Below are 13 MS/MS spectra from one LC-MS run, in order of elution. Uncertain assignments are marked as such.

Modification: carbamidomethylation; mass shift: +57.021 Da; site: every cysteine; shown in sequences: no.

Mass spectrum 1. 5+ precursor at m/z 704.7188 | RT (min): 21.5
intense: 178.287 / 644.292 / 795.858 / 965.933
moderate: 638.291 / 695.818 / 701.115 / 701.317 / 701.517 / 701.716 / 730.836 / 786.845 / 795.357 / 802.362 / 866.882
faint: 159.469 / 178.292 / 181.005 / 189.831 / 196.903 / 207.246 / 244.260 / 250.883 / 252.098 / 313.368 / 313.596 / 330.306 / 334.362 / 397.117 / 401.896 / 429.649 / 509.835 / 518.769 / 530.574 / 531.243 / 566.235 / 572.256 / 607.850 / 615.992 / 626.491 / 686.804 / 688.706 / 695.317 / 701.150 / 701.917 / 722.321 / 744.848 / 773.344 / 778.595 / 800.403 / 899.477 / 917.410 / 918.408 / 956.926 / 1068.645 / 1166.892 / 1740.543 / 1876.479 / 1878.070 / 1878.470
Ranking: {"RMAE(+14.02)ENKWTDNAEPTEDSSDYHVTTSQHAR": "10%", "RMAEE(+14.02)NKWTDNAEPTEDSSDYHVTTSQHAR": "10%", "R(+14.02)MAEENKWTDNAEPTEDSSDYHVTTSQHAR": "5%", "RMAEENKWTD(+14.02)NAEPTEDSSDYHVTTSQHAR": "5%", "another sequence or form": "70%"}
The doubt is over which residue is modified.
Identified fragments, assuming the first: y9++ 518.769 | b13+++ 530.574 | b10++ 638.291 | y17+++ 644.292 | b11-NH3++ 686.804 | b11++ 695.317 | b11++ iso1 695.818 | parent-H2O^5 701.115 | parent-H2O^5 iso1 701.317 | parent-H2O^5 iso2 701.517 | parent-H2O^5 iso3 701.716 | b12-NH3++ 722.321 | b12++ 730.836 | y13++ 744.848 | b13-NH3++ 786.845 | b13++ 795.357 | b13++ iso1 795.858 | y7 800.403 | y14++ 802.362 | y15++ 866.882 | y8 899.477 | y16++ 917.410 | y17-H2O++ 956.926 | y17++ 965.933

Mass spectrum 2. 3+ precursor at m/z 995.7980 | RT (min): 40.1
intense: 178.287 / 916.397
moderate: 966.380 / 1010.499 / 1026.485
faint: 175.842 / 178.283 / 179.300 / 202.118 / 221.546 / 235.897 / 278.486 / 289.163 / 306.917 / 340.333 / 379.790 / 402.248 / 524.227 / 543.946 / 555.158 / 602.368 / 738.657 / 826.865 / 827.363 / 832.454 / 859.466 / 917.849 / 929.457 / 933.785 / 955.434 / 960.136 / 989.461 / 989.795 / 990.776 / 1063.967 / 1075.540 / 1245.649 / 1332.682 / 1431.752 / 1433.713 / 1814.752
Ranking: {"GEAHDQEFTIHCQ(+0.98)VSGLSEPVVGTGSSR": "35%", "GEAHDQEFTIHCQVSGLSEPVVGTGSSR at M+1": "15%", "GEAHDQ(+0.98)EFTIHCQVSGLSEPVVGTGSSR": "5%", "another sequence or form": "45%"}
Identified fragments, assuming the first: b14++ 827.363 | y9 859.466 | y18++ 929.457 | parent-H2O+++ 989.795 | b19++ 1063.967 | y11 1075.540 | y13 1245.649 | y14 1332.682 | y15 1431.752

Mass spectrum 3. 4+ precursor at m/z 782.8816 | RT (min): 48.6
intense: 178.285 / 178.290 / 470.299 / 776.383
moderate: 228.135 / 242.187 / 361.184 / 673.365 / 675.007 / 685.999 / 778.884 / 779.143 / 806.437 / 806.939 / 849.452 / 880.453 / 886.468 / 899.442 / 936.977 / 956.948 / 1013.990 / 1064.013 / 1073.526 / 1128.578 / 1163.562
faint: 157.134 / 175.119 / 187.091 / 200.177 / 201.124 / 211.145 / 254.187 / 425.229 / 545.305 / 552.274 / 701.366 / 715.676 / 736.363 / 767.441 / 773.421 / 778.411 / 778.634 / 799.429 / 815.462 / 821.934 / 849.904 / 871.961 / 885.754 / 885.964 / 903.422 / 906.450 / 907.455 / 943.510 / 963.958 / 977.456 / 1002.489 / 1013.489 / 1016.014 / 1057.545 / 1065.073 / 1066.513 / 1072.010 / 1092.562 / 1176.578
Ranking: {"KQEPYE(+14.02)NVTLDVEEQHQGSVMQALGER": "20%", "KQE(+14.02)PYENVTLDVEEQHQGSVMQALGER": "20%", "another sequence or form": "60%"}
The doubt is over which residue is modified.
Identified fragments, assuming the first: y1 175.119 | y3 361.184 | y5 545.305 | b9++ 552.274 | y6 673.365 | y15++ 849.904 | b23+++ 885.754 | y16++ 899.442 | b7 903.422 | y17++ 956.948 | b16++ 977.456 | b8 1002.489 | y18++ 1013.489 | y18++ iso1 1013.990 | y19++ 1064.013

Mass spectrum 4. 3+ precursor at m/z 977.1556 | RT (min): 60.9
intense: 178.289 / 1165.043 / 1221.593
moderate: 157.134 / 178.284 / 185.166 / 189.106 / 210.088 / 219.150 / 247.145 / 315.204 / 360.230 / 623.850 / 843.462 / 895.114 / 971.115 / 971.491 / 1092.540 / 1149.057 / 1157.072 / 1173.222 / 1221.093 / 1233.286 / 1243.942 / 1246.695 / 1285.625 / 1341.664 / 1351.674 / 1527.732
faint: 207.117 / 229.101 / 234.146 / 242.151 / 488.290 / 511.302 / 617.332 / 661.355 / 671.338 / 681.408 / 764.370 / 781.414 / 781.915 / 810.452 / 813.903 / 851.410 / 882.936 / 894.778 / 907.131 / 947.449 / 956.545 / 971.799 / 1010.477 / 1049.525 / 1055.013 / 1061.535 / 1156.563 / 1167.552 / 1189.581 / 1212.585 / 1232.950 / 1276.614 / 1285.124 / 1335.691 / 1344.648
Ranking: {"VFLQEQSDIEIVGECSNAVEGIGAVHK at M+1": "99%"}
Formula: C126H202N34O44S; Backbone bonds with an ion: 13 of 26; Source protein: Transcriptional regulatory protein BtsR (btsR, P0DUE6)
Identified fragments: a2 219.150 | IGA internal 242.151 | b2 247.145 | b3 360.230 | b4 488.290 | y5 511.302 | b5 617.332 | y13++ 671.338 | y7 681.408 | y15++ 764.370 | y8 810.452 | y16++ 813.903 | y25+++ 894.778 | y25+++ iso1 895.114 | b8 947.449 | y21++ 1092.540 | y22++ 1156.563 | y22++ iso1 1157.072 | b10 1189.581 | y23-NH3++ 1212.585 | y23++ 1221.093 | y23++ iso1 1221.593 | y24-NH3++ 1276.614 | y24++ 1285.124 | y24++ iso1 1285.625 | y13 1341.664 | y15 1527.732

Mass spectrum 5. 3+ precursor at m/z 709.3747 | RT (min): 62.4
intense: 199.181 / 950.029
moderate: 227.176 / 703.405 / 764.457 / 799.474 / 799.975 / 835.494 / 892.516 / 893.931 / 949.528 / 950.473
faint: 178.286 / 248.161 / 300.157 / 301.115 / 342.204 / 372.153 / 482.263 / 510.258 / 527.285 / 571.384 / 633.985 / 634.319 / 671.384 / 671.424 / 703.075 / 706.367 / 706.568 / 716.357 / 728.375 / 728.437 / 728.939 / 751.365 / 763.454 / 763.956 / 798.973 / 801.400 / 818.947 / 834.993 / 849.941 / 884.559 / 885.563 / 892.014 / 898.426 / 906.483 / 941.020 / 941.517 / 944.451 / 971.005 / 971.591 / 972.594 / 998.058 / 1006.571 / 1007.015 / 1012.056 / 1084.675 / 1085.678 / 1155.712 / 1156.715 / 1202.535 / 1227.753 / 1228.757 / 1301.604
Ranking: {"ILIGEVTVVDE(+14.02)SEPFAHEK": "25%", "ILIGEVTVVD(+14.02)ESEPFAHEK": "10%", "another sequence or form": "65%"}
The doubt is over which residue is modified.
Identified fragments, assuming the first: a2 199.181 | b2 227.176 | IGE internal 300.157 | y17+++ 633.985 | y17+++ iso1 634.319 | y6 728.375 | y13++ 751.365 | y16++ 893.931 | y8 944.451 | y17++ 950.473 | y18++ 1007.015 | y10 1202.535 | y11 1301.604

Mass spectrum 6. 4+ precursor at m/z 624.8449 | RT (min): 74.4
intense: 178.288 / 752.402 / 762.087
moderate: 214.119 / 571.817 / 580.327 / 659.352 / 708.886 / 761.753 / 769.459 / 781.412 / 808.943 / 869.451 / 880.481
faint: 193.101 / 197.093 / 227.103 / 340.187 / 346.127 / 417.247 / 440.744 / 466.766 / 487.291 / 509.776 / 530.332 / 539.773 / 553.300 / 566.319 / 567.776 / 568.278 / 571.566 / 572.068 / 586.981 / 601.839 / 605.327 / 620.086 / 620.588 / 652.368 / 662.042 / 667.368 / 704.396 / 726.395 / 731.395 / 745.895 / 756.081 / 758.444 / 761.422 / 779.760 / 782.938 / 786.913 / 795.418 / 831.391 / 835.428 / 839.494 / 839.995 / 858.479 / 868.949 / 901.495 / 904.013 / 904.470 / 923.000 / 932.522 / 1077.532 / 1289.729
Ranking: {"VNPELVEVLSVDALAIHE(+14.02)EHLR": "40%", "VNPELVEVLSVDALAIHEE(+14.02)HLR": "40%", "another sequence or form": "20%"}
The doubt is over which residue is modified.
Source protein: Glutamate synthase [NADPH] large chain (gltB, P09831)
Identified fragments, assuming the first: b2-NH3 197.093 | b2 214.119 | y8+++ 340.187 | y8++ 509.776 | b5 553.300 | y9++ 566.319 | y20++++ 571.566 | y10++ 601.839 | parent-NH3++++ 620.588 | b6 652.368 | y11++ 659.352 | PELVEV internal 667.368 | y12++ 708.886 | y13++ 752.402 | y20+++ 761.753 | y20+++ iso1 762.087 | b7 781.412 | y14++ 808.943 | y15++ 858.479 | b8 880.481 | y16++ 923.000

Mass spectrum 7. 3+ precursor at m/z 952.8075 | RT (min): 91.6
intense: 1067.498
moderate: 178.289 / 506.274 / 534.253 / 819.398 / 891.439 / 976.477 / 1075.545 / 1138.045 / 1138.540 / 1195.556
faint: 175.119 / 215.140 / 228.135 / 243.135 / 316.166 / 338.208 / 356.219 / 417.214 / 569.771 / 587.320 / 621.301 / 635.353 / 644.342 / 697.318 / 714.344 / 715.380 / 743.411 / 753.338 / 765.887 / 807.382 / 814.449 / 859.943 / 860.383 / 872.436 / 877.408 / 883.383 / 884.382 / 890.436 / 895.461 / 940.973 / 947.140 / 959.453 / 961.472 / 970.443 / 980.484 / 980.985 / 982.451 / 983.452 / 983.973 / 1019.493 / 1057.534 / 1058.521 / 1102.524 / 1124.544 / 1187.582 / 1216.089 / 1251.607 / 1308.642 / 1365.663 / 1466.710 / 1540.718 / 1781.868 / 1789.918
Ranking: {"VQNTN(+0.98)GVYVVPAFTGLGAPYWDPYAR": "85%", "VQN(+0.98)TNGVYVVPAFTGLGAPYWDPYAR": "10%"}
The doubt is over which residue is modified.
Formula: C134H190N32O38; Precursor error: +3.1 ppm; Backbone bonds with an ion: 16 of 25; Source protein: Glycerol kinase (glpK, P0A6F4)
Identified fragments, assuming the first: y1 175.119 | b2 228.135 | PAF internal 316.166 | PAFT internal 417.214 | y4 506.274 | y8++ 534.253 | y9++ 569.771 | PAFTGL internal 587.320 | y5 621.301 | b7-NH3 697.318 | b7 714.344 | y6 807.382 | b8-NH3 860.383 | b8 877.408 | y16++ 891.439 | y17++ 940.973 | parent-NH3+++ 947.140 | b9-NH3 959.453 | y7 970.443 | b9 976.477 | b10-H2O 1057.534 | b10-NH3 1058.521 | y8 1067.498 | b10 1075.545 | y9 1138.540 | y10 1195.556 | y11 1308.642 | y12 1365.663 | y13 1466.710 | y16 1781.868 | b18 1789.918

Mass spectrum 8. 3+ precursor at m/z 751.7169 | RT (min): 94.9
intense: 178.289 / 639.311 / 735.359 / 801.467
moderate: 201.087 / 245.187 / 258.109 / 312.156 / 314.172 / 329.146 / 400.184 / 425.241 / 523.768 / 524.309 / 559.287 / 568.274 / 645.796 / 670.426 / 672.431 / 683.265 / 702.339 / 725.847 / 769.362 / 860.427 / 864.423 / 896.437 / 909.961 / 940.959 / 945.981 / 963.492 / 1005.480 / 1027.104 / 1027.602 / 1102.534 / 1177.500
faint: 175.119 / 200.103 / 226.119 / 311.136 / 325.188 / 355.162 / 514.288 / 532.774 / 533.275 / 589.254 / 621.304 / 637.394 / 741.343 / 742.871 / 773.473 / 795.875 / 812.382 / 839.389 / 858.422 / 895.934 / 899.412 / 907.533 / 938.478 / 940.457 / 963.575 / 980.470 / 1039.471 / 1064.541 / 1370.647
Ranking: {"AAGEAPAAPQVTAEDASASLAELL": "90%"}
Formula: C96H157N25O37; Precursor error: +5.2 ppm; Backbone bonds with an ion: 9 of 23; Source protein: DNA-directed RNA polymerase subunit beta' (rpoC, P0A8T8)
Identified fragments: b3 200.103 | y2 245.187 | AGE internal 258.109 | b4-H2O 311.136 | LAE internal 314.172 | PQV internal 325.188 | b4 329.146 | GEAP internal 355.162 | b5 400.184 | b7 568.274 | b8-H2O 621.304 | b8 639.311 | b10 864.423 | b11 963.492 | b12 1064.541

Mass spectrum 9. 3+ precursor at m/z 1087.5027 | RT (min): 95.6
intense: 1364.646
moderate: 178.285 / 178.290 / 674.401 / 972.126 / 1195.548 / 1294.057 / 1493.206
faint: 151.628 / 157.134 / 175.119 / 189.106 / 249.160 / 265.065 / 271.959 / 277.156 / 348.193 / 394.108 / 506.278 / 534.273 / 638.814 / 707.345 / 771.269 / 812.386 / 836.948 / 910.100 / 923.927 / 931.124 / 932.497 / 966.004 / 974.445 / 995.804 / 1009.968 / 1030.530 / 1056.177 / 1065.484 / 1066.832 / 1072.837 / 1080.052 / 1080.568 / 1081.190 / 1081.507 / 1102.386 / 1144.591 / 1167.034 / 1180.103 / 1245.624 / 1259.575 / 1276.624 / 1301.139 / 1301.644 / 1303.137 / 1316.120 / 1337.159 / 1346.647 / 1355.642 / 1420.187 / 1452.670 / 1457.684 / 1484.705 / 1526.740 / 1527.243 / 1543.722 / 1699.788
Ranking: {"M(+15.99)YE(-18.01)FSDMAEVESTLEQLANREDGPFVVR": "35%", "another sequence or form": "65%"}
Identified fragments: y1 175.119 | y6 674.401 | b6 771.269 | y17++ 966.004 | y18++ 1030.530 | y19++ 1080.052 | parent-H2O+++ 1081.507 | b9 1102.386 | y20++ 1144.591 | y21++ 1180.103 | y22++ 1245.624 | b22++ 1294.057 | y23++ 1303.137 | y24++ 1346.647 | y25++ 1420.187

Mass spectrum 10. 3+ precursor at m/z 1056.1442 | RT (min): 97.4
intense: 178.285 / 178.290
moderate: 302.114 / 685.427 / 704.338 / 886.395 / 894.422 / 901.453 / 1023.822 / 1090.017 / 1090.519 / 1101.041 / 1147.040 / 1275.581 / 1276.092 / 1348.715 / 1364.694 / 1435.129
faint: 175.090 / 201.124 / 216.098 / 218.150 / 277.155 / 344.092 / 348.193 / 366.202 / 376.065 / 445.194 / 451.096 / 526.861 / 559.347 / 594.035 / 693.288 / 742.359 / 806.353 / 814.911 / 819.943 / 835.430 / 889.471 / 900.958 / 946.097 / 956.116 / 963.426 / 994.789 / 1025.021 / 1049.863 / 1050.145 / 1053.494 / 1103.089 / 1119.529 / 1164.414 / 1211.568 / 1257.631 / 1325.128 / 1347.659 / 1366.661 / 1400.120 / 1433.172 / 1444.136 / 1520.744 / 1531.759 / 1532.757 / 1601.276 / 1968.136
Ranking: {"DWSQVEQ(+0.98)NPFFCPDPDKIDALDELMR": "35%", "DWSQ(+0.98)VEQNPFFCPDPDKIDALDELMR": "20%", "another sequence or form": "45%"}
The doubt is over which residue is modified.
Identified fragments, assuming the first: b2 302.114 | y15++ 894.422 | parent-H2O+++ 1050.145 | y18++ 1090.017 | y18++ iso1 1090.519 | y19++ 1147.040 | y20++ 1211.568 | y21++ 1276.092 | y24++ 1433.172

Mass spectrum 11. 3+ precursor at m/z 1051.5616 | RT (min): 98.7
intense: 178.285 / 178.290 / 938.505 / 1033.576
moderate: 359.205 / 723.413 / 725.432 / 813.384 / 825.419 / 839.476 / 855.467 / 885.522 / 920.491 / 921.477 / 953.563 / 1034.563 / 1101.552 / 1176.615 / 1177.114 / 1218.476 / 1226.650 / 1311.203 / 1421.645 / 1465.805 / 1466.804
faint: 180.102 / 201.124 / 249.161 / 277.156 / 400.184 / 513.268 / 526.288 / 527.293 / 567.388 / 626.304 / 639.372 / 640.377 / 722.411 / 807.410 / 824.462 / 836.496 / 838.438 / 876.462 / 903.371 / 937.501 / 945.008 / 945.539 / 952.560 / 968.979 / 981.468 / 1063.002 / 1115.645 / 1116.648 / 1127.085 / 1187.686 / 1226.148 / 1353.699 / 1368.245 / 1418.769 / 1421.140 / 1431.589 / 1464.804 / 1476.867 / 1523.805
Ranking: {"STQTLGLVVTNTLYHGIYFSELLFHAAR at M+1": "90%"}
Formula: C146H223N37O41; Backbone bonds with an ion: 6 of 27; Source protein: HTH-type transcriptional regulator AscG (ascG, P24242)
Identified fragments: b4-H2O 400.184 | b5-H2O 513.268 | y19++ 1127.085 | y20++ 1176.615 | y20++ iso1 1177.114 | y21++ 1226.148 | y21++ iso1 1226.650 | y23++ 1311.203 | y11 1353.699 | y13 1523.805

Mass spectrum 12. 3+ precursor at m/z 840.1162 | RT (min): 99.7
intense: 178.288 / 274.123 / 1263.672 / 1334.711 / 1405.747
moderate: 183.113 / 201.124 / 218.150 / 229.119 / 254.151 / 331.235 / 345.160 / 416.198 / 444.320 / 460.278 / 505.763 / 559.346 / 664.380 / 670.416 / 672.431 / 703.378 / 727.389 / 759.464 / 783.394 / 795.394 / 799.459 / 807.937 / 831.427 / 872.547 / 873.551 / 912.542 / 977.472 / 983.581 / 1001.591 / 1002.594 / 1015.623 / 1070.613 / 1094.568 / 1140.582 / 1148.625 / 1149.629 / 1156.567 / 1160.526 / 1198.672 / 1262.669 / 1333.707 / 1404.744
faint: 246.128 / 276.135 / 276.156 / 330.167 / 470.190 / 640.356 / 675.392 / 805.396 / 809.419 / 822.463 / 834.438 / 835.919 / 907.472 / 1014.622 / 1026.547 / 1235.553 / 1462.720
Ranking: unknown

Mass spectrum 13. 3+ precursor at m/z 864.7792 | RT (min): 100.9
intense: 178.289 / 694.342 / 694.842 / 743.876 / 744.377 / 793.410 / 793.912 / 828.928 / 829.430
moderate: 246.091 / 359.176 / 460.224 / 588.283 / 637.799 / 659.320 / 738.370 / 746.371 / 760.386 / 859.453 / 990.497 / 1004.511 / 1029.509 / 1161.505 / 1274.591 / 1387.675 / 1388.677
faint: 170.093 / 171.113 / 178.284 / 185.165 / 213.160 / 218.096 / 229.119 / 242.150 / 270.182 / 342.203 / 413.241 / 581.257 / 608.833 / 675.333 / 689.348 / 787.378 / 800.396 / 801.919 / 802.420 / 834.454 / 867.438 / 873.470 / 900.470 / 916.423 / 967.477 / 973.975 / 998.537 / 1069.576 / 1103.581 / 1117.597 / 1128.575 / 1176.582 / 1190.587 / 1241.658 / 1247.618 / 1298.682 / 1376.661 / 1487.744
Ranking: {"LDIATGETVEFAEVLMIANGE(+14.02)EVK": "15%", "LDIATGETVEFAEVLMIANGEE(+14.02)VK": "15%", "another sequence or form": "70%"}
The doubt is over which residue is modified.
Identified fragments, assuming the first: b2 229.119 | b3 342.203 | b4 413.241 | y11++ 608.833 | y6 689.348 | y7 760.386 | y8 873.470 | b9 900.470 | y9 1004.511 | b10 1029.509 | y10 1117.597 | b11 1176.582 | b12 1247.618 | b13 1376.661

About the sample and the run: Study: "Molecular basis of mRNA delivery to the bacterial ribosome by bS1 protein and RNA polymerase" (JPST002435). In terms of species, the sample is from Escherichia coli. The sample: fraction: peptide SEC fraction 7. Protease: trypsin. Mass spectrometer: Orbitrap Fusion Lumos. Fragmentation method: HCD.